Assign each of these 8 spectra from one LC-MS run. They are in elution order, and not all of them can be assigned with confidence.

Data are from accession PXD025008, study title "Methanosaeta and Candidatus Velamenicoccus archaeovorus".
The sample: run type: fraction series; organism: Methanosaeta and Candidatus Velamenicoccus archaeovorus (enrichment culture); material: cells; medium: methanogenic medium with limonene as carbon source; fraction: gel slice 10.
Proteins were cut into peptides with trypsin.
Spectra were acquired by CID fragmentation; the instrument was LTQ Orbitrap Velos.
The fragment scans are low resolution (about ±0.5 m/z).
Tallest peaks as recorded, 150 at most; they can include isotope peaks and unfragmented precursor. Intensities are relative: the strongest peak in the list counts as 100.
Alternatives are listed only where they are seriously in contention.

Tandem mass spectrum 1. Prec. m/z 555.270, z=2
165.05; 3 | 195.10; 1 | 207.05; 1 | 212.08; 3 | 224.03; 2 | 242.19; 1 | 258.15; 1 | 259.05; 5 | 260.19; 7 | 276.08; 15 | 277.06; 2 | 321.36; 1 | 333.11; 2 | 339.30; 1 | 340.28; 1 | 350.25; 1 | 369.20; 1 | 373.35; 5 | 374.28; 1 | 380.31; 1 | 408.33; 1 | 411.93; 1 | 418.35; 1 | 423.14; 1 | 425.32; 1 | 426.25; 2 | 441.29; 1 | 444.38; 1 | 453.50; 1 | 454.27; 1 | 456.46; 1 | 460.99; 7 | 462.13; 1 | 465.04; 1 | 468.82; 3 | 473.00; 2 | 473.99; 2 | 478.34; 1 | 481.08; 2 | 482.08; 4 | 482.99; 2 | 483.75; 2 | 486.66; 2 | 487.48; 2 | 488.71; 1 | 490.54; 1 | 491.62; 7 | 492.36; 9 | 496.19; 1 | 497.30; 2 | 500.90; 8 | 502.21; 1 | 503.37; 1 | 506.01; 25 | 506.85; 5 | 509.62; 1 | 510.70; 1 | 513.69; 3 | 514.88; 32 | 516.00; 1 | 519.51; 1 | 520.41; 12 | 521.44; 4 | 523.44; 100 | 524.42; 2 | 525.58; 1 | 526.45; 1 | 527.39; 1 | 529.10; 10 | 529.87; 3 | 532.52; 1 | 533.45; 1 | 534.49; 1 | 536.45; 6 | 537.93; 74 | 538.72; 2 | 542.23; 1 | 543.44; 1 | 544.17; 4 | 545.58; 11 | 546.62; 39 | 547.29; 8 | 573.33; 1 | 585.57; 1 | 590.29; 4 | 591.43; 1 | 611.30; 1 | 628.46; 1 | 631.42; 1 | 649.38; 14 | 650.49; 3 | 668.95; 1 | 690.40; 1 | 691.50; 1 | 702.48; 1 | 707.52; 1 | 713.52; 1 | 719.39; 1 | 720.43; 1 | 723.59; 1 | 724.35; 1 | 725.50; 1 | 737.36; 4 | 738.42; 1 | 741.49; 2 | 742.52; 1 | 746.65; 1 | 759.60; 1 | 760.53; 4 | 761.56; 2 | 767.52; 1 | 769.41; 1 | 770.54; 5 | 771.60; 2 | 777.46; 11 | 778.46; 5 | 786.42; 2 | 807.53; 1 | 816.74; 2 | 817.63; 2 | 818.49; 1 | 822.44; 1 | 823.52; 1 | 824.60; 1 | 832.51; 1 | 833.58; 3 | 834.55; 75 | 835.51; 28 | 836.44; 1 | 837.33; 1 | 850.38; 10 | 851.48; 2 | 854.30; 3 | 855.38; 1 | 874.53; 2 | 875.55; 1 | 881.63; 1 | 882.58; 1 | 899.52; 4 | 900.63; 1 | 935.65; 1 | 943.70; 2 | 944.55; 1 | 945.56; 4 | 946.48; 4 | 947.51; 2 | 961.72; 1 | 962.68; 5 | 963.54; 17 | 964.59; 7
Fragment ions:
y2 260.19
y3 373.35
y4 520.41
y5 649.38
y6 777.46
y7 834.55
b2 276.08
b3 333.11
b5 590.29
b6 737.36
b7 850.38
b8 963.54
b2-NH3 259.05
parent-H2O(2+) 546.62
y3+i 374.28
y4+i 521.44
b5+i 591.43
y5+i 650.49
b6+i 738.42
y6+i 778.46
y7+i 835.51
b7+i 851.48
b8+i 964.59
Assignment: M[+15.9949]QGQEM[+15.9949]ILK
Estimated probability: 0.99
Other possibilities: n/a
PTMs: oxidation on M1 and oxidation on M6 | Molecular formula: C45H80N12O16S2 | Explained intensity: 36% | Bond coverage: 7 of 8

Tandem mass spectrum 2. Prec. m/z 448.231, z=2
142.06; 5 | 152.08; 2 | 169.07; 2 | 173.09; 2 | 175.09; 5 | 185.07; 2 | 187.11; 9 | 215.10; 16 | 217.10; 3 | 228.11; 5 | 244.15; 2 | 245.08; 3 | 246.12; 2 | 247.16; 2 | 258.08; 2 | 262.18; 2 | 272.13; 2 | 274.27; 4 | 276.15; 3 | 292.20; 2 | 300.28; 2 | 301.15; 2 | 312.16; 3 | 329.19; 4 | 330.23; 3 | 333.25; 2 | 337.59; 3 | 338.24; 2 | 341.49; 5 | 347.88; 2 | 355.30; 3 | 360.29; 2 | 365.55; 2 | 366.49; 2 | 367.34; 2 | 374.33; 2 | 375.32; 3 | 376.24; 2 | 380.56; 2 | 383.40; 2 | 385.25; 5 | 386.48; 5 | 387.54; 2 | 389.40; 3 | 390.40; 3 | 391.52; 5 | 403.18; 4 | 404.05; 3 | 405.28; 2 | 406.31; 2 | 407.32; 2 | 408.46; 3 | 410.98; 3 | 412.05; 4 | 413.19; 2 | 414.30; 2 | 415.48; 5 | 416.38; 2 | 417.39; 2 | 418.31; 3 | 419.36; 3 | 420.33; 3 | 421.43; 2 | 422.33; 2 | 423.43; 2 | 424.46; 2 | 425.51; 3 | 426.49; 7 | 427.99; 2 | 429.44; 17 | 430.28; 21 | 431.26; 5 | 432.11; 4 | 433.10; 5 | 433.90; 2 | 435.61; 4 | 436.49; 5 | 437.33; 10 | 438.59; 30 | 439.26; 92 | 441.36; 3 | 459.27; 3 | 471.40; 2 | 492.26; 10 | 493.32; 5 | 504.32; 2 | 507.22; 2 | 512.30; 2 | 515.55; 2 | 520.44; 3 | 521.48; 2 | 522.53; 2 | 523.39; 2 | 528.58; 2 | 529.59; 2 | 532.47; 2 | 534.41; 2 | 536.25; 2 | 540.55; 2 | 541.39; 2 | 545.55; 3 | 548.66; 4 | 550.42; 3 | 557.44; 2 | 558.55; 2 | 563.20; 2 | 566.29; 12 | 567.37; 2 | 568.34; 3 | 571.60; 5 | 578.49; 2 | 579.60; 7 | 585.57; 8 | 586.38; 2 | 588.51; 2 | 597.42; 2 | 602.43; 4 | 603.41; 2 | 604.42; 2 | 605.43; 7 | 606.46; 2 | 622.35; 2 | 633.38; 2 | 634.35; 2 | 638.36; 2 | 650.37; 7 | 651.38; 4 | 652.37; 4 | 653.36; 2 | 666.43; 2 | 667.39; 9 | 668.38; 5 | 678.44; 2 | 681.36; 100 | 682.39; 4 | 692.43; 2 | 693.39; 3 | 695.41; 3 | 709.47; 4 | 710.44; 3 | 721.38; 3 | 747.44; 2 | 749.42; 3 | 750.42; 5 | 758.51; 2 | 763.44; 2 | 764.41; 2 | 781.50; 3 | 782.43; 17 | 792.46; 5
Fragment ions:
y1 175.09
y2 274.27
y3 437.33
y4 566.29
y5 681.36
y6 782.43
b2 215.10
b4 459.27
b5 622.35
b6 721.38
b3-H2O 312.16
a2 187.11
parent-H2O(2+) 439.26
y4+i 567.37
y5+i 682.39
Assignment: LTDEYVR
Estimated probability: 0.98
Other possibilities: n/a
PTMs: none | Molecular formula: C39H62N10O14 | Explained intensity: 38% | Bond coverage: 6 of 6

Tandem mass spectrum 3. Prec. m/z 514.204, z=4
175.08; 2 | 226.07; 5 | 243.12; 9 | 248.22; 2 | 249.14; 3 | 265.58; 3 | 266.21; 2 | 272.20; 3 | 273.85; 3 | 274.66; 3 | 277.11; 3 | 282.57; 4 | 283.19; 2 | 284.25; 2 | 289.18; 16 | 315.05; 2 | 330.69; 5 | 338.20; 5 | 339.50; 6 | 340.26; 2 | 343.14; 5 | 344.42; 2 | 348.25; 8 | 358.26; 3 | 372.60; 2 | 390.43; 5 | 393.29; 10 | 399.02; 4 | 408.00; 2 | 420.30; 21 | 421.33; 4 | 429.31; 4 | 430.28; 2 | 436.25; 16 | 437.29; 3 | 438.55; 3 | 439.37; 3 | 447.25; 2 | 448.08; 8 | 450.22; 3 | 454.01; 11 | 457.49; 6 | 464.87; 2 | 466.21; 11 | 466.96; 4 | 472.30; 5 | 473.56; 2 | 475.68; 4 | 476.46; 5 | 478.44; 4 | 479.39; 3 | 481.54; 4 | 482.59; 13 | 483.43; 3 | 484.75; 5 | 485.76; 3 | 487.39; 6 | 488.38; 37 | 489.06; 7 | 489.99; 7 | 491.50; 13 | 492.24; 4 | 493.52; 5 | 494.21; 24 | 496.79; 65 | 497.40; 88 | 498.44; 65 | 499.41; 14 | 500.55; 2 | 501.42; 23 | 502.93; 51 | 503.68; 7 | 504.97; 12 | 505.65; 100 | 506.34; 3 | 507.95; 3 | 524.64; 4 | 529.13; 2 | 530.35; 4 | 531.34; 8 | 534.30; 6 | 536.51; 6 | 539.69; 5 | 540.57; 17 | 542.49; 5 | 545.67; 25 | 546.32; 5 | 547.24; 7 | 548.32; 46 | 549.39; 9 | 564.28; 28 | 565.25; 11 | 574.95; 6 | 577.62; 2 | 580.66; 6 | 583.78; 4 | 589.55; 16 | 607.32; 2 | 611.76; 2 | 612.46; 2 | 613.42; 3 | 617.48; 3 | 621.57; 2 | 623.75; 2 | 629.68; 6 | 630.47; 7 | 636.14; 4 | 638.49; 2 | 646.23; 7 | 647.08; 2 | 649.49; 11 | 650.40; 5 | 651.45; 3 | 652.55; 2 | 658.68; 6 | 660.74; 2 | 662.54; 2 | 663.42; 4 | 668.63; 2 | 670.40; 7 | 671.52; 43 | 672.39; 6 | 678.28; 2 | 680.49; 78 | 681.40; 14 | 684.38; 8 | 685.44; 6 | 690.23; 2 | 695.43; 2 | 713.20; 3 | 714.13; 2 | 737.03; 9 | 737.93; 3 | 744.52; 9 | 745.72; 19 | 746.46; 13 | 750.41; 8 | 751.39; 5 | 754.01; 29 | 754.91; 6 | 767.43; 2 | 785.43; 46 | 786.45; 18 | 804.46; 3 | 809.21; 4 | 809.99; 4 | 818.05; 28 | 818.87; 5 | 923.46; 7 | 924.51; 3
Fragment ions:
y1 175.08
y2 289.18
y3 436.25
y4 564.28
b9(3+) 420.30
b10(2+) 680.49
b11(2+) 745.72
b12(3+) 540.57
b13(3+) 589.55
b10-H2O(2+) 671.52
b11-H2O(2+) 737.03
y3+i 437.29
Assignment: WQDYHHM[+15.9949]DETMQM[+15.9949]NR
Estimated probability: 0.75
Other possibilities: WQDYHHM[+15.9949]DETM[+15.9949]QMNR (0.15)
The peaks do not settle the modification site.

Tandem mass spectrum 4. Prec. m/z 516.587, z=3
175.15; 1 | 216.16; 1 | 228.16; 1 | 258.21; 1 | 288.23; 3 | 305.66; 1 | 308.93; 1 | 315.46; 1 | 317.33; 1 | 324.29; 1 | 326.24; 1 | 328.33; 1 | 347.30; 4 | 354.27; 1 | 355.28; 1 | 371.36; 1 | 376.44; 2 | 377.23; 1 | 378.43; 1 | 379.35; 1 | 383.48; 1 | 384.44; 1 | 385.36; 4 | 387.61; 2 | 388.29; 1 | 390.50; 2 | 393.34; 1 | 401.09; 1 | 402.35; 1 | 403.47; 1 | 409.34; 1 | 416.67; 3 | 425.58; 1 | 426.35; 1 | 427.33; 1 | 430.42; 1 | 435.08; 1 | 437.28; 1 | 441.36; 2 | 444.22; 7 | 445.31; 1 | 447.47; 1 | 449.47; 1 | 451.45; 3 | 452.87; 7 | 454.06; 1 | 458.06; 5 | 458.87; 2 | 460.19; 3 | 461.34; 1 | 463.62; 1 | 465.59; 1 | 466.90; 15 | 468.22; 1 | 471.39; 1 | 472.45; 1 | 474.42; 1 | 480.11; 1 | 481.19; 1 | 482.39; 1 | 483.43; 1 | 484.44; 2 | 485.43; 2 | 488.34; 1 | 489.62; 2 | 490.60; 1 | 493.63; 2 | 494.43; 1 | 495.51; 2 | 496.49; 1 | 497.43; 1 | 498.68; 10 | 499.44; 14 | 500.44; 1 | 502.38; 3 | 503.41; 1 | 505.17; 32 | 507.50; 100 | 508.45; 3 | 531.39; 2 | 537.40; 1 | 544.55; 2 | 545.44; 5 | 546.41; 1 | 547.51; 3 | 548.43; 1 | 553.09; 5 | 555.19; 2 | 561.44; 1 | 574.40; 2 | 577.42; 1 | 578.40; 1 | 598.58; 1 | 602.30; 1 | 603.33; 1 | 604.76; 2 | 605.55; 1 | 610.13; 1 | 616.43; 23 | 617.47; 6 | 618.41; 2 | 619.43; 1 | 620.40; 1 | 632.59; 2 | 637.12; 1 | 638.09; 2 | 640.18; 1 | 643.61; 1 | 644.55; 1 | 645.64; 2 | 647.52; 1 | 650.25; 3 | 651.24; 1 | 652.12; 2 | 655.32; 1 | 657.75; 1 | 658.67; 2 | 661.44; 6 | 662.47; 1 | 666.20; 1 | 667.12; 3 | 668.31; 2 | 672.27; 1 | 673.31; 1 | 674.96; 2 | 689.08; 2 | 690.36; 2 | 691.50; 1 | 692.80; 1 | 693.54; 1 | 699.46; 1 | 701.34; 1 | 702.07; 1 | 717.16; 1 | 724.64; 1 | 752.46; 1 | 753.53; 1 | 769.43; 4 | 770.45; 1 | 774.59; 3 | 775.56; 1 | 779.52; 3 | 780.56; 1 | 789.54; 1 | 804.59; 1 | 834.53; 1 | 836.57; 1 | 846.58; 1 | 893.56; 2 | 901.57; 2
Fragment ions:
y5 545.44
y6 616.43
y7 779.52
y10(2+) 553.09
y12(2+) 667.12
b4 444.22
b7 769.43
b7(2+) 385.36
b8(2+) 466.90
b9(2+) 502.38
b4+i 445.31
y5+i 546.41
y6+i 617.47
b7+i 770.45
y7+i 780.56
Assignment: NTNNPNNYADIAVK
Estimated probability: 0.90
Other possibilities: n/a
PTMs: none | Molecular formula: C65H102N20O24 | Explained intensity: 19% | Bond coverage: 5 of 13

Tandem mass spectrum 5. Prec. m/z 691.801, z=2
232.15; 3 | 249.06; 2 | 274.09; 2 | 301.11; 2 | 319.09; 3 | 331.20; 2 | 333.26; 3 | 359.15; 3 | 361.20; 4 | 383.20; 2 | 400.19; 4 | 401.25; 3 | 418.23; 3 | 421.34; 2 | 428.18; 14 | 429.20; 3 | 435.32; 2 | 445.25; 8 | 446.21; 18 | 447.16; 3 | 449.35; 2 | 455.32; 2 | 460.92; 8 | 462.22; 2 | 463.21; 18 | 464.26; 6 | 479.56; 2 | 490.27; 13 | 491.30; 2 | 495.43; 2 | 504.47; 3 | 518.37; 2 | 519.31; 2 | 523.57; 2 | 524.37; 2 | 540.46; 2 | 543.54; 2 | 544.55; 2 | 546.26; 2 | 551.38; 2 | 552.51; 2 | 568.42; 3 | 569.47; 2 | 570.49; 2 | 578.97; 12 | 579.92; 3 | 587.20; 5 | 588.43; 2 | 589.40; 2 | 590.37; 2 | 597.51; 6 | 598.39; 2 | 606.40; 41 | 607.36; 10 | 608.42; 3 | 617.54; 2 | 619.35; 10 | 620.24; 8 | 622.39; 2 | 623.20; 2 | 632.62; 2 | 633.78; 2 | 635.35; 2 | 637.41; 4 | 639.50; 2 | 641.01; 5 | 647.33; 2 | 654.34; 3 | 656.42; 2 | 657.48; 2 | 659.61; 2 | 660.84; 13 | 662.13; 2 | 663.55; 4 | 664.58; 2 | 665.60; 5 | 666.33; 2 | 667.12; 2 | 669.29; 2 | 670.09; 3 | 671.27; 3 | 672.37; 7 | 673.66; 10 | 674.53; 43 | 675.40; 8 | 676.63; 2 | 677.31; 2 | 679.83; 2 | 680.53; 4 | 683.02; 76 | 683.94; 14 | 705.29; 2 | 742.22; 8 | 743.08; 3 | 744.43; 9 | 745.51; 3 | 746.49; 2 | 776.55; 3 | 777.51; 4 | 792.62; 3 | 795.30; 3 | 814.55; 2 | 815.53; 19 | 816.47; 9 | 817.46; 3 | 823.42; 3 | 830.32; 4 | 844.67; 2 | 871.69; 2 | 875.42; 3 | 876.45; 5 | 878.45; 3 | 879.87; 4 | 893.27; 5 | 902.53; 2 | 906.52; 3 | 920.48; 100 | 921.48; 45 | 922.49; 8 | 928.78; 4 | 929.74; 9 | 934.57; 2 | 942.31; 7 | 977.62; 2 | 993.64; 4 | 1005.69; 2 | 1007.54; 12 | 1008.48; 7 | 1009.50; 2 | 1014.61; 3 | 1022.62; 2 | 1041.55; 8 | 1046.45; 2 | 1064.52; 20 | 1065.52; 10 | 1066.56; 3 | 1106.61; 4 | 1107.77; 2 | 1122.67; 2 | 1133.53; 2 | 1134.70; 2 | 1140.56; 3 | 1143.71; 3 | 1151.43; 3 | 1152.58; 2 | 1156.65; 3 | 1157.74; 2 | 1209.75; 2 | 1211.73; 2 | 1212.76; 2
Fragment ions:
y2 232.15
y3 361.20
y4 490.27
y5 637.41
y7 823.42
y8 920.48
y9 1007.54
y10 1064.52
y11(2+) 606.40
b3 319.09
b5 463.21
b11 1151.43
y5-H2O 619.35
y8-H2O 902.53
b4-NH3 359.15
b5-H2O 445.25
b5-NH3 446.21
b7-NH3 672.37
b9-H2O 875.42
b9-NH3 876.45
a5 435.32
parent-H2O(2+) 683.02
b5-NH3+i 447.16
b5+i 464.26
y4+i 491.30
y8+i 921.48
y9+i 1008.48
y10+i 1065.52
b11+i 1152.58
Assignment: GNFGSPEGFEEGR
Estimated probability: 0.99
Other possibilities: n/a
PTMs: none | Molecular formula: C59H83N17O22 | Explained intensity: 48% | Bond coverage: 9 of 12

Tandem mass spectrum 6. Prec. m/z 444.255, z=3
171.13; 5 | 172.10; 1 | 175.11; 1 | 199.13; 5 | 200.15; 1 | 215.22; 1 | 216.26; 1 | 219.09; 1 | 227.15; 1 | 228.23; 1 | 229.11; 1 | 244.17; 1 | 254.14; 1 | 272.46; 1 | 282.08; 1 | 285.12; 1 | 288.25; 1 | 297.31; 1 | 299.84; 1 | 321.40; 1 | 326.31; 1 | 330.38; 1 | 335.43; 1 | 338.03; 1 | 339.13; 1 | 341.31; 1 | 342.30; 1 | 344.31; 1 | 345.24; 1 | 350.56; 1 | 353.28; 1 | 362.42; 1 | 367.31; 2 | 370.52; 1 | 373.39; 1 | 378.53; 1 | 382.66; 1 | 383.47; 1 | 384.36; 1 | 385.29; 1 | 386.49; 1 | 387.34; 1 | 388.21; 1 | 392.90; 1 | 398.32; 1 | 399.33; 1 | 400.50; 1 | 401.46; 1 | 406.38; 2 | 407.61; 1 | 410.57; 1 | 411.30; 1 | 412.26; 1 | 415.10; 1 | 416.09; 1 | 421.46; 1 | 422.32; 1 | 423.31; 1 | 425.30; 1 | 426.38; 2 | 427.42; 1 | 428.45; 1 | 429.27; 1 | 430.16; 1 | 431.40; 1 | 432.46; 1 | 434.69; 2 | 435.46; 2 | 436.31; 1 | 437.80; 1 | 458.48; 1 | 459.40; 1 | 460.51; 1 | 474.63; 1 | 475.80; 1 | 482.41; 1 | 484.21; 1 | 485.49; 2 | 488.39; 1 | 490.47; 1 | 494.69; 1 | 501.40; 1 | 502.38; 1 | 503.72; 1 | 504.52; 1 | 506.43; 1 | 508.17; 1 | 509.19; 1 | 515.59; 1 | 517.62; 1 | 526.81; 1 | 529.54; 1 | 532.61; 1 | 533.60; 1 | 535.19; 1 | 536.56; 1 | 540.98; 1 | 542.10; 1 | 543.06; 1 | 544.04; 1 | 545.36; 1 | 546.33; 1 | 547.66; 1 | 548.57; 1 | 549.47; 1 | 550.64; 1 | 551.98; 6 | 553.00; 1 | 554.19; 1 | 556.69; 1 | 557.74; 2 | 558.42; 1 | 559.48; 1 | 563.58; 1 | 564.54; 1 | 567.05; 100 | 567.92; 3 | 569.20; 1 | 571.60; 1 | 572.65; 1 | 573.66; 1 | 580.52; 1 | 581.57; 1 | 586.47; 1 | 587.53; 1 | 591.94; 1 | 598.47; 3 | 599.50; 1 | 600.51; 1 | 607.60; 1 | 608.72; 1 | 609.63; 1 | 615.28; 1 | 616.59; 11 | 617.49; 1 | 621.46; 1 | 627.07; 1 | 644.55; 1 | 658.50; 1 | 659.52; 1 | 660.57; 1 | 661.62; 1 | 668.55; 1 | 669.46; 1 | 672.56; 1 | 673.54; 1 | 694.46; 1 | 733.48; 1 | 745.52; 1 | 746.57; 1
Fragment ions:
y5 598.47
y8(2+) 485.49
y9(2+) 567.05
y10(2+) 616.59
b2 199.13
a2 171.13
y5+i 599.50
Assignment: VVYSHFPIQLK
Estimated probability: 0.90
Other possibilities: n/a
PTMs: none | Molecular formula: C65H99N15O15 | Explained intensity: 65% | Bond coverage: 4 of 10

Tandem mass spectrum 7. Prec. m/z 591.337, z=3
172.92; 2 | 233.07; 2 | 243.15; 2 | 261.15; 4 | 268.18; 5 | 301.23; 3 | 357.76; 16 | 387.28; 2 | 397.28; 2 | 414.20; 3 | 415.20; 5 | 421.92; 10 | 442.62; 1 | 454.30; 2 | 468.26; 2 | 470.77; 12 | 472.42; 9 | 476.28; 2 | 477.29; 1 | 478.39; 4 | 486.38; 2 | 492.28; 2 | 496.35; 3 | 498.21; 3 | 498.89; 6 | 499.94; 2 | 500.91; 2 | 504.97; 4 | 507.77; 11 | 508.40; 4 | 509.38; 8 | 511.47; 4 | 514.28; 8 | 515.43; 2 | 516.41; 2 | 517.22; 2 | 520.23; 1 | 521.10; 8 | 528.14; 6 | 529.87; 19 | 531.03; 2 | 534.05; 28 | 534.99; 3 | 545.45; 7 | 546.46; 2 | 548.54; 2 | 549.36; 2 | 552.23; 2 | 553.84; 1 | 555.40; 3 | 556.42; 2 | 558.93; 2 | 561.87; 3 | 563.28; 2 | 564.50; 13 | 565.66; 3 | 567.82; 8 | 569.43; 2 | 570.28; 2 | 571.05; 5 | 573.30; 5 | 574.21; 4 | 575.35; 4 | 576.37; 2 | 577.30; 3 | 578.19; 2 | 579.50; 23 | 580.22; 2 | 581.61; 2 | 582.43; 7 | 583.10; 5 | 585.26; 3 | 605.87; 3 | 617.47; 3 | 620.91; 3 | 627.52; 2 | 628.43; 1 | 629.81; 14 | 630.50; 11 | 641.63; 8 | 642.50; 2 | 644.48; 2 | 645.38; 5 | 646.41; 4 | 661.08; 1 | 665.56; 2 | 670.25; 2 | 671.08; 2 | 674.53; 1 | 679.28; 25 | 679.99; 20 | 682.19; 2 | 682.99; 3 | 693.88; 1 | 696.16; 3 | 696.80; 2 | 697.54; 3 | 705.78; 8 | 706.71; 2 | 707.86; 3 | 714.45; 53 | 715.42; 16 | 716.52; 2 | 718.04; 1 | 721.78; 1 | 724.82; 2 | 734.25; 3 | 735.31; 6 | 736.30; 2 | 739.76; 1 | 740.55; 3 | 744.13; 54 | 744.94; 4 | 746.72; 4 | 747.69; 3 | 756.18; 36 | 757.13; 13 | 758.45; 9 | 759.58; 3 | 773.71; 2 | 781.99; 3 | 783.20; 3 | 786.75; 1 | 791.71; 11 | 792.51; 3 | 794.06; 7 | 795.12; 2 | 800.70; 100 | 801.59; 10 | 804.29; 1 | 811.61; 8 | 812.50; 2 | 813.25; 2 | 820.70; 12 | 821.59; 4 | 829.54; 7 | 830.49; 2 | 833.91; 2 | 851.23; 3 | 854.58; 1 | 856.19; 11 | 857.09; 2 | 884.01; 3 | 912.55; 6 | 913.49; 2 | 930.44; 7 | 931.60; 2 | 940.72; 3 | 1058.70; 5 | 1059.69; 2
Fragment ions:
y6 714.45
y6(2+) 357.76
y7(2+) 421.92
y8(2+) 472.42
y9(2+) 507.77
y10(2+) 564.50
y11(2+) 629.81
y12(2+) 679.28
y13(2+) 744.13
y14(2+) 800.70
y14(3+) 534.05
b5 514.28
b6 645.38
b7 758.45
b8 829.54
b9 930.44
b10 1058.70
b10(2+) 529.87
b5+i 515.43
y6+i 715.42
b7+i 759.58
b8+i 830.49
b9+i 931.60
b10+i 1059.69
Assignment: ATLEVMLATKPTEVIR
Estimated probability: 0.99
Other possibilities: n/a
PTMs: none | Molecular formula: C78H138N20O24S | Explained intensity: 46% | Bond coverage: 9 of 15

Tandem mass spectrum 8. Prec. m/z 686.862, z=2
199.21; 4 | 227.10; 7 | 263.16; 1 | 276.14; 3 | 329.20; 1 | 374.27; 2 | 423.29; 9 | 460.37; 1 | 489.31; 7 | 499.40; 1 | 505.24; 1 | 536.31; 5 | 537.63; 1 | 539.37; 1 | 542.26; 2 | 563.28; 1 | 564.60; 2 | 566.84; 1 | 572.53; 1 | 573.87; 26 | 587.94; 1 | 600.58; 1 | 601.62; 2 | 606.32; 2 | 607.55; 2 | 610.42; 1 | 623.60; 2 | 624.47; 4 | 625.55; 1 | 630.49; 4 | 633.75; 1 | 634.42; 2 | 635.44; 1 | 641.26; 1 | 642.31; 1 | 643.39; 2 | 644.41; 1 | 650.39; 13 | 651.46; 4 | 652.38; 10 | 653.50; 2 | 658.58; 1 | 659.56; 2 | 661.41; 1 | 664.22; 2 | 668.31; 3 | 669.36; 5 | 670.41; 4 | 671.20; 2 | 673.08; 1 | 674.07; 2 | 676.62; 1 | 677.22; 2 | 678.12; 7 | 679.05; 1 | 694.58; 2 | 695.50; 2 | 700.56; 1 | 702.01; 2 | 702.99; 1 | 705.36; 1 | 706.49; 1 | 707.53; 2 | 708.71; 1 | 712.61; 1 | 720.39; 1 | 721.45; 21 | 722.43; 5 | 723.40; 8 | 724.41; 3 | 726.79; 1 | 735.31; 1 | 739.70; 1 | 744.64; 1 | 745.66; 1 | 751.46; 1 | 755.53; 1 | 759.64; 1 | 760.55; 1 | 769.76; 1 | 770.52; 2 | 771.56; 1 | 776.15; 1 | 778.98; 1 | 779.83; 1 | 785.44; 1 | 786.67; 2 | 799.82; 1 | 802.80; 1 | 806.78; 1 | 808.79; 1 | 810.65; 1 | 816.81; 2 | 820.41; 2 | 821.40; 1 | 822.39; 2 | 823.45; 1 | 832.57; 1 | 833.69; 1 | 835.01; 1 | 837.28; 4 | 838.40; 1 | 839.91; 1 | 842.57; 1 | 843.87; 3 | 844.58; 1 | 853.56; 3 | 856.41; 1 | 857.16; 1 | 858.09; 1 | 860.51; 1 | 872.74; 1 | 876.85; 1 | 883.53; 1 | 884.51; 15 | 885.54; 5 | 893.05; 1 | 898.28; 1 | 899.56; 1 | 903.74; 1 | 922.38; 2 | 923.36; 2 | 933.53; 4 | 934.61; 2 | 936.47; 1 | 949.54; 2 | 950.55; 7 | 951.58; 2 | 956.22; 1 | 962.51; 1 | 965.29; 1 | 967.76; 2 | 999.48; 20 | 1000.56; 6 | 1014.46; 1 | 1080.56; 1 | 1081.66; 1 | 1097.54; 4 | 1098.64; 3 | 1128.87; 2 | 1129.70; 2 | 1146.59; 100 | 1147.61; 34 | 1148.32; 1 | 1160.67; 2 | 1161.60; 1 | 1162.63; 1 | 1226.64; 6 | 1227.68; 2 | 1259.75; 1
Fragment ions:
y2 276.14
y3 423.29
y4 536.31
y5 650.39
y6 721.45
y7 884.51
y8 999.48
y9 1146.59
y9(2+) 573.87
y10(2+) 630.49
b2 227.10
b3 374.27
b4 489.31
b5 652.38
b6 723.40
b8 950.55
b9 1097.54
b10 1226.64
b7-NH3 820.41
b8-NH3 933.53
a2 199.21
a5 624.47
y5+i 651.46
b5+i 653.50
y6+i 722.43
b6+i 724.41
b7-NH3+i 821.40
y7+i 885.54
b8-NH3+i 934.61
b8+i 951.58
y8+i 1000.56
b9+i 1098.64
y9+i 1147.61
b10+i 1227.68
Assignment: LIFDYANLFEK
Estimated probability: 0.99
Other possibilities: n/a
PTMs: none | Molecular formula: C67H97N13O18 | Explained intensity: 67% | Bond coverage: 10 of 10